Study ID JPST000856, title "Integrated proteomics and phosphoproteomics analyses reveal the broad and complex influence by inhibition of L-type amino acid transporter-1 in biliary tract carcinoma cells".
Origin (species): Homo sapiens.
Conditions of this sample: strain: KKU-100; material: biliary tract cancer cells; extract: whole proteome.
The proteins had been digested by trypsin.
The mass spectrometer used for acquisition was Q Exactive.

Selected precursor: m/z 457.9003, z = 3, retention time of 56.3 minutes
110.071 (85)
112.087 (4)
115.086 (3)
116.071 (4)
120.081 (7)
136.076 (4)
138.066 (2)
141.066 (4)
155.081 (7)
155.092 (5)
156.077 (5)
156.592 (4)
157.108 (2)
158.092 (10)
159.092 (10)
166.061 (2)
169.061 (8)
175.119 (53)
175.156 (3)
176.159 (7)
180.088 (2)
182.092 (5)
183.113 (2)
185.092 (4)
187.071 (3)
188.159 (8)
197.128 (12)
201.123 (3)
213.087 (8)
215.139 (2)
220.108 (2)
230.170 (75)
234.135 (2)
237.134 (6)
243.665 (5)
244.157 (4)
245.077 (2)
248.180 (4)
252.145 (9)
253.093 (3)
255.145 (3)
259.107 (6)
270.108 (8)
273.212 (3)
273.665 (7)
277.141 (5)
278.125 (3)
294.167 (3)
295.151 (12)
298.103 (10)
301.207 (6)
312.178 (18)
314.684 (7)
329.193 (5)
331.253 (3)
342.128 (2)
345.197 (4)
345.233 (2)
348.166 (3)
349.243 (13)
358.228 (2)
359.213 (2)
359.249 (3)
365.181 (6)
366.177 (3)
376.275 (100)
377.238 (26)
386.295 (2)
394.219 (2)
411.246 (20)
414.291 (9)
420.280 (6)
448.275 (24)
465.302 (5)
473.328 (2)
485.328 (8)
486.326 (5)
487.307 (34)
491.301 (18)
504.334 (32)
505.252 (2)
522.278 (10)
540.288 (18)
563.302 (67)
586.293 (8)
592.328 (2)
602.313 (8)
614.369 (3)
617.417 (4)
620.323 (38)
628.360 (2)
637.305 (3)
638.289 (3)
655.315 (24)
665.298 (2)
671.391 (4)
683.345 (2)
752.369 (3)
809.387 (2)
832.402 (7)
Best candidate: [+229.1629]-FADGPDEVHR
Estimated probability: 0.99
Chemical formula: C57[13C]4H91N16[15N]O19
Monoisotopic mass: 1370.6782 Da
Mass error: +0.7 ppm
Intensity explained: 57%
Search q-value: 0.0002
Source protein: Acyl-CoA dehydrogenase family member 10 (ACAD10, Q6JQN1)
Organism: Homo sapiens
Order not fixed by the main ion series: none
Identified fragments:
ion	m/z
Imm-H	110.071
intact tag	230.170
b3	563.302
y1	175.119
b4	620.323
b1	377.238
y5	655.315
b2	448.275
y3	411.246
y2	312.178
y4	540.288
a1	349.243
y2-NH3	295.151
y1-NH3	158.092
y4-H2O	522.278
internal PD	213.087
b4-H2O	602.313
internal DGP	270.108
internal GP	155.081
Imm-F	120.081
b6	832.402
internal VH	237.134
a2	420.280
Imm-R-NH3	112.087
y2 2+	156.592
internal PD-CO	185.092
y2-H2O	294.167
y5-NH3	638.289
y6	752.369
internal EVH-H2O	348.166
internal EVH	366.177
internal AD	187.071
y5-H2O	637.305
internal DE	245.077
y1-H2O	157.108
y3-NH3	394.219
a4	592.328
internal PDE	342.128
y7	809.387